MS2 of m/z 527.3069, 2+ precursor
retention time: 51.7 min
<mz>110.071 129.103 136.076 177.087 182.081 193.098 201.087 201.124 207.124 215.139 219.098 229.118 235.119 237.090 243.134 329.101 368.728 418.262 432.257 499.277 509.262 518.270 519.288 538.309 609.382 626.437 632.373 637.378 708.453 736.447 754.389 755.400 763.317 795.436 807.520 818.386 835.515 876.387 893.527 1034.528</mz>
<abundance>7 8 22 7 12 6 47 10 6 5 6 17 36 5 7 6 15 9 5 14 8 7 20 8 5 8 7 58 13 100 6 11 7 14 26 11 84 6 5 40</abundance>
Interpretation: RPAGVGVVVEA
Posterior probability: 90%
Mods: none | Elemental formula: C46H80N14O14 | Mass error: +1.3 ppm | Protein: GTP cyclohydrolase 1 (GCH1, P30793) | Location: 198-208 | Stretches of unproven order: R1-G6, E10-A11
Fragment assignments:
219.098	y2+
538.309	b6+
637.378	b7+
736.447	b8+
368.728	b8++
835.515	b9+
418.262	b9++
201.087	y2-H2O+
609.382	a7+
708.453	a8+
807.520	a9+
201.124	int. VE-CO
229.118	int. VE
Probable co-eluting peptide: QEYLSGRSI [z=2] - y4+ 432.257, y5+ 519.288, y6+ 632.373, y7+ 795.436

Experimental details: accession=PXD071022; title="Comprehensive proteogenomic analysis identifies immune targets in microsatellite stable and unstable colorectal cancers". Species: Homo sapiens. Sample conditions: material: primary tumor tissue (large intestine); clinical group: mucinous adenocarcinoma; extract: HLA class I peptides (W6/32 immunoprecipitation). No enzymatic digestion preceded the measurement of these peptides. Spectra were acquired on Orbitrap Ascend.